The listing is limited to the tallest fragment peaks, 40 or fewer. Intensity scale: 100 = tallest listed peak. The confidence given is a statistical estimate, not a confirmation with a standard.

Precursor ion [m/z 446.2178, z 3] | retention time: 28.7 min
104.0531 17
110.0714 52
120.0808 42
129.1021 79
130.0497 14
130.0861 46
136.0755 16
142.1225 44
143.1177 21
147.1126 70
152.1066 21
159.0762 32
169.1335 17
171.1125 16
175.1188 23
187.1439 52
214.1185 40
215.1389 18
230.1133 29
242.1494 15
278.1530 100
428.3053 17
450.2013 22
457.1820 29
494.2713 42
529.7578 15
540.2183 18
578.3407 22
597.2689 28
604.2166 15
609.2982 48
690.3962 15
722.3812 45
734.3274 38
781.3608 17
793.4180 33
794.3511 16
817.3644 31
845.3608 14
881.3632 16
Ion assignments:
  278.1530 y(2)
  129.1021 y(1)-H2O
  147.1126 y(1)
  187.1439 a(2)
  110.0714 imm. H
  130.0861 y(1)-NH3
  120.0808 imm. F
  734.3274 y(6)
  159.0762 internal TG
  817.3644 y(7)-CH4SO
  230.1133 internal TGA
  457.1820 internal HFGN(deam)
  597.2689 y(5)
  450.2013 y(4)
  215.1389 b(2)
  104.0531 imm. M
  881.3632 y(7)
  242.1494 internal GAI
Proposed peptides: {"LTGAIM(ox)HFGN(deam)MK": "confident, 98%"}
Modified residues: oxidation on M6 and deamidation on N10; Elemental formula: C58H93N15O17S2; Matched intensity: 57%; Bonds covered: 7 of 11; Precursor neutral mass: 1335.632 Da

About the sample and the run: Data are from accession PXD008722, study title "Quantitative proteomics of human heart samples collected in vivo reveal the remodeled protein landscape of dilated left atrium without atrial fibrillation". Organism(s): Homo sapiens. Sample details: material: right atrium biopsy; clinical group: mitral valve regurgitation; fraction: 10. Cleaved with trypsin. Fragment spectra were generated by HCD and measured on Q Exactive.